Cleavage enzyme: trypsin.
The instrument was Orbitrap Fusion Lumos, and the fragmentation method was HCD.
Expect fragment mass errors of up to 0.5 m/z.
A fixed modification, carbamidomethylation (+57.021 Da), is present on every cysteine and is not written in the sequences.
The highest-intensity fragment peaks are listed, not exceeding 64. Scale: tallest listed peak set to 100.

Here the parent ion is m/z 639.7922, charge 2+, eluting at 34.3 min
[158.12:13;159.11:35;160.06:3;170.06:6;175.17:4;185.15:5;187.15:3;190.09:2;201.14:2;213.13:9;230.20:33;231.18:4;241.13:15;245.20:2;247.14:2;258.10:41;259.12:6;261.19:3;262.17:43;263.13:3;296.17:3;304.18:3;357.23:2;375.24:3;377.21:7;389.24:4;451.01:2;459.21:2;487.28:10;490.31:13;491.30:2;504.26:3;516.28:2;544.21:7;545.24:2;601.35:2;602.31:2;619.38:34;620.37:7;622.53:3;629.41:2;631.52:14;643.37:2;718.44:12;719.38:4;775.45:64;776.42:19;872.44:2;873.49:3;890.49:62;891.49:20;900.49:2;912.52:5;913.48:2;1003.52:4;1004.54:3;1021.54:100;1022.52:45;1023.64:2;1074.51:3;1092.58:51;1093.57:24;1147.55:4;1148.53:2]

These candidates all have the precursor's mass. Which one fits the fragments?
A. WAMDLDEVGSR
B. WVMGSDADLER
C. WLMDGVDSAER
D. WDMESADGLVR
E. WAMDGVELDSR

WAMDGVELDSR, labeled E.

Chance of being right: 0.99
Explained peaks: 1021.54 -> y9 | 775.45 -> y7 | 890.49 -> y8 | 1092.58 -> y10 | 1022.52 -> y9 13C | 262.17 -> y2 | 258.10 -> b2 | 619.38 -> y5 | 230.20 -> a2 | 1093.57 -> y10 13C | 891.49 -> y8 13C | 776.42 -> y7 13C | 241.13 -> b2-NH3 | 490.31 -> y4 | 158.12 -> y1-NH3 | 718.44 -> y6 | 487.28 -> b4-NH3 | 620.37 -> y5 13C | 377.21 -> y3 | 389.24 -> b3 | 175.17 -> y1 | 1003.52 -> y9-H2O | 719.38 -> y6 13C | 873.49 -> y8-NH3 | 1074.51 -> y10-H2O | 504.26 -> b4 | 601.35 -> y5-H2O | 491.30 -> y4 13C | 245.20 -> y2-NH3 | 872.44 -> y8-H2O